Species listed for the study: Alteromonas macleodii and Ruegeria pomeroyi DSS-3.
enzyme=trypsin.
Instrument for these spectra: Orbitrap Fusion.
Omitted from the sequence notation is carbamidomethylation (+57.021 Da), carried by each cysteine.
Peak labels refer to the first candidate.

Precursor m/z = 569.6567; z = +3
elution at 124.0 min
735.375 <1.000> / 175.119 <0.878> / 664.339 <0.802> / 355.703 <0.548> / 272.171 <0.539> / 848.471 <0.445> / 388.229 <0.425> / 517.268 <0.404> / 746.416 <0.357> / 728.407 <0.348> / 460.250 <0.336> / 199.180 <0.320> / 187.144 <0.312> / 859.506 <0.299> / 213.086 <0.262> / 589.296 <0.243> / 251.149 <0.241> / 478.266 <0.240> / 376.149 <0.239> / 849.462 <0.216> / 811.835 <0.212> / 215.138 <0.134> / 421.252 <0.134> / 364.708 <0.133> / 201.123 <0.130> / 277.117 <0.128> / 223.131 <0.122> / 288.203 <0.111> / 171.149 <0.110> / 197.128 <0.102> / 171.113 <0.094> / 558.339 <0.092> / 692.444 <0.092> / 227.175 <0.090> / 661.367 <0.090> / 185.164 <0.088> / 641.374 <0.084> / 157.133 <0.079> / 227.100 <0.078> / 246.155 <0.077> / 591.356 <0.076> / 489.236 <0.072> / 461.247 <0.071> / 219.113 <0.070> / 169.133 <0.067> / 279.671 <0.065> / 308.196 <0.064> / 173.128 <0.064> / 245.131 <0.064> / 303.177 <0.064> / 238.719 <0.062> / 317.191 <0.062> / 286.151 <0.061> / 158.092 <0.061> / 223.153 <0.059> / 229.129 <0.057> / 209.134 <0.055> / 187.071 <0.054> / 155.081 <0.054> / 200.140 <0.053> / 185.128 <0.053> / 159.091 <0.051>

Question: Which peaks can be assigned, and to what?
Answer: {"175.119": "y1+ +R", "246.155": "y2+ +A", "317.191": "y3+ +A", "388.229": "y4+ +A", "517.268": "y5+ +E", "664.339": "y6+ +F", "735.375": "y7+ +A", "251.149": "b2+ +HL", "223.131": "b4++ +PP", "558.339": "b5+ +L", "279.671": "b5++", "746.416": "b7+ +TS", "859.506": "b8+ +L", "158.092": "y1-NH3+", "229.129": "y2-NH3+", "641.374": "b6-H2O+", "728.407": "b7-H2O+", "364.708": "b7-H2O++", "421.252": "b8-H2O++", "223.153": "a2+", "157.133": "internal LA-CO", "173.128": "internal SL-CO", "185.128": "internal LA", "187.144": "internal LT-CO", "197.128": "internal LT-H2O", "199.180": "internal LL-CO", "201.123": "internal SL", "215.138": "internal LT", "219.113": "internal AF", "227.175": "internal LL", "277.117": "internal FE", "308.196": "internal LPP"}

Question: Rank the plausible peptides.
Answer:
1. HLPPLTSLLAFEAAAR [almost certain, 99%]

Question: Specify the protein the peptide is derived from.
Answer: DNA-binding response regulator, LysR family (SPO3037, Q5LP15, Ruegeria pomeroyi), residues 7 to 22.

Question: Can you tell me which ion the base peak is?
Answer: mz=735.375; ion=y7+; description=the last 7 residues (AFEAAAR), charge 1+

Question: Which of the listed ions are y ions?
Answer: y1, y2, y3, y4, y5, y6 and y7.

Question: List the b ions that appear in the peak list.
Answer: b2, b4, b5, b7 and b8.